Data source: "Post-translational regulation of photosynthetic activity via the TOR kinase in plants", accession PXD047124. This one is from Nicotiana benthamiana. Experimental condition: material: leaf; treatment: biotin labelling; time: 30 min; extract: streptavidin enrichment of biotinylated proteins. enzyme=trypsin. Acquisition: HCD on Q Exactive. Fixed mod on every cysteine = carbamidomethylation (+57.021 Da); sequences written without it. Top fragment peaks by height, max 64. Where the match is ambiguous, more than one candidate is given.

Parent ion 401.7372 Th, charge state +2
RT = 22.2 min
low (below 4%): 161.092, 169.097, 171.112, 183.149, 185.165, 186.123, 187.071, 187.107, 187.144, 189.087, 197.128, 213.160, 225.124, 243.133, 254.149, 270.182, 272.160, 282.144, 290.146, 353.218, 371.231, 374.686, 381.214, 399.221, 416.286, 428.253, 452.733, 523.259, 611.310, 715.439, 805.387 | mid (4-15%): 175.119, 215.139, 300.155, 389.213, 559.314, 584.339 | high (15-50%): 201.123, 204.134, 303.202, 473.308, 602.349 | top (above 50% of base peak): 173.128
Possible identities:
1. SLEGIVGK	near certain
Calculated monoisotopic mass: 801.4596 Da; Error: +0.3 ppm; Intensity explained: 86%; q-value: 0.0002; Precursor neutral mass: 801.460 Da
Explained peaks:
- 204.13: y2
- 303.20: y3
- 416.29: y4
- 473.31: y5
- 602.35: y6
- 715.44: y7
- 201.12: b2
- 186.12: y2-H2O
- 187.11: y2-NH3
- 584.34: y6-H2O
- 173.13: a2
- 171.11: GI internal
- 185.17: IV-CO internal
- 187.07: EG internal
- 213.16: IV internal
- 215.14: LE-CO internal
- 225.12: LE-H2O internal
- 243.13: LE internal
- 270.18: GIV internal
- 282.14: LEG-H2O internal
- 300.16: LEG internal
- 399.22: EGIV internal